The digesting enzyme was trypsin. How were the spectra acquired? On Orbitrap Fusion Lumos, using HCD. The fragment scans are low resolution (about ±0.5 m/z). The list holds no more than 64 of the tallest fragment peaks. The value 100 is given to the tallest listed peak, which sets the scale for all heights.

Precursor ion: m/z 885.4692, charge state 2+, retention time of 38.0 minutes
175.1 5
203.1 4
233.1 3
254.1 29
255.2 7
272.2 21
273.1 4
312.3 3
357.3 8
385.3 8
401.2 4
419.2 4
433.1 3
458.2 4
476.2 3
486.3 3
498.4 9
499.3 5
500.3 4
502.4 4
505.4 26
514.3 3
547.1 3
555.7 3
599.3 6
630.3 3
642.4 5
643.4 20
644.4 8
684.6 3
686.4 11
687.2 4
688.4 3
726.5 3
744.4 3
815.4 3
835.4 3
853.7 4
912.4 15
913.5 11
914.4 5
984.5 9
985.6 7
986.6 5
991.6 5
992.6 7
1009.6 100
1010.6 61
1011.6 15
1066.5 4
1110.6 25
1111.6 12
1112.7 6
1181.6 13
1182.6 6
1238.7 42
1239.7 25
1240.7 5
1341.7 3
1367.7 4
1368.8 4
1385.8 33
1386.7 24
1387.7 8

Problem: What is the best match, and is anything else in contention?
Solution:
* ASLIFGATPPGDFLAHR (99%)

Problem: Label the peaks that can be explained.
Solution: y1 = 175.1, y2 = 312.3, y5 = 643.4, y7 = 815.4, y8 = 912.4, y9 = 1009.6, y9(2+) = 505.4, y10 = 1110.6, y11 = 1181.6, y12 = 1238.7, y13 = 1385.8, b3 = 272.2, b4 = 385.3, y9-H2O = 991.6, y9-NH3 = 992.6, y13-H2O = 1367.7, b3-H2O = 254.1, b5-H2O = 514.3, b7-H2O = 642.4, a4 = 357.3, a11 = 984.5, y5 13C = 644.4, y8 13C = 913.5, y9 13C = 1010.6, y10 13C = 1111.6, y11 13C = 1182.6, y12 13C = 1239.7, y13-H2O 13C = 1368.8, y13 13C = 1386.7

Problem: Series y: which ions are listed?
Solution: y1, y2, y5, y7, y8, y9, y10, y11, y12 and y13.

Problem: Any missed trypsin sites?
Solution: None present.

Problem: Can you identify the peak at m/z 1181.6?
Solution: At m/z 1181.6 the ion is y11, which denotes the last 11 residues (ATPPGDFLAHR), charge 1+.

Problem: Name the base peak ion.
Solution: m/z 1009.6 is y9: the last 9 residues (PPGDFLAHR), charge 1+.